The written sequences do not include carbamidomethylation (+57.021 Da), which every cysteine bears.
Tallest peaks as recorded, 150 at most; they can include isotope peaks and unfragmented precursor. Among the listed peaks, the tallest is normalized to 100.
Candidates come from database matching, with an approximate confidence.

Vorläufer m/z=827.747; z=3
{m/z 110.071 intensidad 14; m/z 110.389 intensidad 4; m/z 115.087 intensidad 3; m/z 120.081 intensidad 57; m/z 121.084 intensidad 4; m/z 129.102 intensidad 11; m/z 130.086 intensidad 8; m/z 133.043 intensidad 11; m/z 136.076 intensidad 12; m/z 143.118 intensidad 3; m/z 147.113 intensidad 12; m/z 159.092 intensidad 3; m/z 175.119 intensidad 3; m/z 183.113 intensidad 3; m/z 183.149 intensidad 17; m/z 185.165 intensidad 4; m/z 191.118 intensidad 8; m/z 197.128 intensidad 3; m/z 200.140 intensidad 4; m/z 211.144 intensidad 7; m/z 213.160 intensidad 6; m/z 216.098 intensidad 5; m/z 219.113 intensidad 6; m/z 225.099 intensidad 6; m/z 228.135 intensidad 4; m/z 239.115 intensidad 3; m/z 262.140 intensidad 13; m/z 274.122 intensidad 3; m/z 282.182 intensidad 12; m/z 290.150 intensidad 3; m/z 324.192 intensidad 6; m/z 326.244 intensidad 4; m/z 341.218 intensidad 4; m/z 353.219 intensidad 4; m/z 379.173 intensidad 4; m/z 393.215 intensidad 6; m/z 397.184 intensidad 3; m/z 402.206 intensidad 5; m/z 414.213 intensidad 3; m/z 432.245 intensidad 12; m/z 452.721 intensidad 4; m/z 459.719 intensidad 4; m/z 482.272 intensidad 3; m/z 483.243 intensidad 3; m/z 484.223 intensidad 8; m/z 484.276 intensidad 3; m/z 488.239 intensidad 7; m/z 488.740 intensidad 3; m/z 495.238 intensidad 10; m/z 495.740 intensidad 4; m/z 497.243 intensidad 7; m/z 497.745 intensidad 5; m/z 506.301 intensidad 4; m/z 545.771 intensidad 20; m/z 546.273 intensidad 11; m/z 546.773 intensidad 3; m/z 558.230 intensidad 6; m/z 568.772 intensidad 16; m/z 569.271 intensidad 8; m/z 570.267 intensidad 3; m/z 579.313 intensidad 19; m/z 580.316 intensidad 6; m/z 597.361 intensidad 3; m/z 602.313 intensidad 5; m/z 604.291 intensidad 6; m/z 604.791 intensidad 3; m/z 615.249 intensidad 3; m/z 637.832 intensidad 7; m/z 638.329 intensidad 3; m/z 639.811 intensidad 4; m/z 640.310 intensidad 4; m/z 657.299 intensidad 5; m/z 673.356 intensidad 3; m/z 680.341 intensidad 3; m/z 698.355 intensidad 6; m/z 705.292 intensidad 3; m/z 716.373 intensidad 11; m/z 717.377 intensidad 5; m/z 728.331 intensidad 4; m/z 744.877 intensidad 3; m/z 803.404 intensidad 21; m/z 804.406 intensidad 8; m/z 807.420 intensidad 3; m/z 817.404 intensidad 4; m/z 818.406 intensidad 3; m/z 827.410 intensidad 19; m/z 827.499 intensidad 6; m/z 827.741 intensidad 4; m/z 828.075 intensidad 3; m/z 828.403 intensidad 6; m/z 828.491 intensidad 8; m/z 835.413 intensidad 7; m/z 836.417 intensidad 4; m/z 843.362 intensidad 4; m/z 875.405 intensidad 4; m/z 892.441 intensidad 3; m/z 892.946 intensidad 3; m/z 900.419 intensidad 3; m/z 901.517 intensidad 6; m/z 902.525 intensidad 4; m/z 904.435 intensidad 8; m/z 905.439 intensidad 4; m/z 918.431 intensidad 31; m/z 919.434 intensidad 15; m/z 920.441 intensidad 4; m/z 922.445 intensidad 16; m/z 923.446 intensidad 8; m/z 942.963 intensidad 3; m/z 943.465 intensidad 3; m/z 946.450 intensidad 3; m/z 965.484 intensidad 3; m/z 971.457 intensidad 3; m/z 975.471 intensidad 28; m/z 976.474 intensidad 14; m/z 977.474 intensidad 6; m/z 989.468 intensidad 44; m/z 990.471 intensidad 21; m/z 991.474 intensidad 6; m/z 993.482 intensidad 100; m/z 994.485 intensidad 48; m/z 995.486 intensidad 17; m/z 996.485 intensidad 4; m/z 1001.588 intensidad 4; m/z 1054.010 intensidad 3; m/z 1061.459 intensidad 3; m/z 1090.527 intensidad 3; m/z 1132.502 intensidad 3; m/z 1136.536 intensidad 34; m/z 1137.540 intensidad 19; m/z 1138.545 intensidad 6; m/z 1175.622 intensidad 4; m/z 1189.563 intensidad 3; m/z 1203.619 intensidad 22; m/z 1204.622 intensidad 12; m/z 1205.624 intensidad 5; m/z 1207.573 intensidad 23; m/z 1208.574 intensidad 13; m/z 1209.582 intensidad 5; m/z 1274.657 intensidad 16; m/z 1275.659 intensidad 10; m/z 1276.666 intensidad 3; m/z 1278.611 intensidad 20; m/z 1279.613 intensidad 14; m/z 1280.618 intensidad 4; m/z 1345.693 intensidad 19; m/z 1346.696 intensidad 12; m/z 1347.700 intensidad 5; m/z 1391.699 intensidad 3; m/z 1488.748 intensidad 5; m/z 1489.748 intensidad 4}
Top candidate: [Gln->pyro-Glu]-QVLCITHSAPIAAFADSHFGIDK, 99%
Monoisotopic mass: 2480.2158 Da
Intensity explained: 88%
Cleavages seen: 20 of 22
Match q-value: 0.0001
Source protein: DNA repair protein RecN (recN, A0A857DGH3)
Location: 488-510
Precursor neutral mass: 2480.219 Da
Peak assignments: 110.071 (immonium H), 120.081 (immonium F), 121.084 (immonium F M+1), 129.102 (y1-H2O), 130.086 (y1-NH3), 133.043 (immonium C(cam)), 147.113 (y1), 183.113 (a2), 183.149 (internal-PI-CO), 185.165 (internal-VL-CO), 191.118 (internal-AF-CO), 211.144 (internal-PI), 213.160 (internal-VL), 219.113 (internal-AF), 225.099 (internal-HS), 239.115 (internal-TH), 262.140 (y2), 274.122 (internal-LC), 282.182 (internal-API), 290.150 (internal-AAF), 324.192 (b3), 353.219 (internal-APIA), 397.184 (internal-THSA), 402.206 (y7++), 432.245 (y4), 452.721 (b8-H2O++), 459.719 (y8++), 484.223 (b4), 488.239 (b9-H2O++), 488.740 (b9-H2O++ M+1), 495.238 (y9++), 495.740 (y9++ M+1), 497.243 (b9++), 497.745 (b9++ M+1), 545.771 (b10++), 546.273 (b10++ M+1), 546.773 (b10++ M+2), 568.772 (y10++), 569.271 (y10++ M+1), 579.313 (y5), 580.316 (y5 M+1), 602.313 (b11++), 604.291 (y11++), 604.791 (y11++ M+1), 637.832 (b12++), 638.329 (b12++ M+1), 639.811 (y12++), 640.310 (y12++ M+1), 673.356 (b13++), 680.341 (b6-H2O), 698.355 (b6), 716.373 (y6), 717.377 (y6 M+1), 744.877 (y14++), 803.404 (y7), 804.406 (y7 M+1), 807.420 (a7), 817.404 (b7-H2O), 818.406 (b7-H2O M+1), 827.741 (p+++), 828.075 (p+++ M+1), 828.403 (p+++ M+2), 835.413 (b7), 836.417 (b7 M+1), 892.441 (y17++), 892.946 (y17++ M+1), 900.419 (y8-H2O), 904.435 (b8-H2O), 905.439 (b8-H2O M+1), 918.431 (y8), 919.434 (y8 M+1), 920.441 (y8 M+2), 922.445 (b8), 923.446 (b8 M+1), 942.963 (y18++), 943.465 (y18++ M+1), 965.484 (a9), 971.457 (y9-H2O), 975.471 (b9-H2O), 976.474 (b9-H2O M+1), 977.474 (b9-H2O M+2), 989.468 (y9), 990.471 (y9 M+1), 991.474 (y9 M+2), 993.482 (b9), 994.485 (b9 M+1), 995.486 (b9 M+2), 996.485 (b9 M+3), 1054.010 (b20++), 1090.527 (b10), 1136.536 (y10), 1137.540 (y10 M+1), 1138.545 (y10 M+2), 1175.622 (a11), 1189.563 (y11-H2O), 1203.619 (b11), 1204.622 (b11 M+1), 1205.624 (b11 M+2), 1207.573 (y11), 1208.574 (y11 M+1), 1209.582 (y11 M+2), 1274.657 (b12), 1275.659 (b12 M+1), 1276.666 (b12 M+2), 1278.611 (y12), 1279.613 (y12 M+1), 1280.618 (y12 M+2), 1345.693 (b13), 1346.696 (b13 M+1), 1347.700 (b13 M+2), 1391.699 (y13), 1488.748 (y14), 1489.748 (y14 M+1)

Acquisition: Origin (species): Dehalobacter restrictus. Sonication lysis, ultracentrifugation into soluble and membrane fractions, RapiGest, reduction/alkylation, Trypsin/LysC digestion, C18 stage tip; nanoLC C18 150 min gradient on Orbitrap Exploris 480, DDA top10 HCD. The digesting enzyme was trypsin. MS instrument: Orbitrap Exploris 480 | fragmentation: HCD.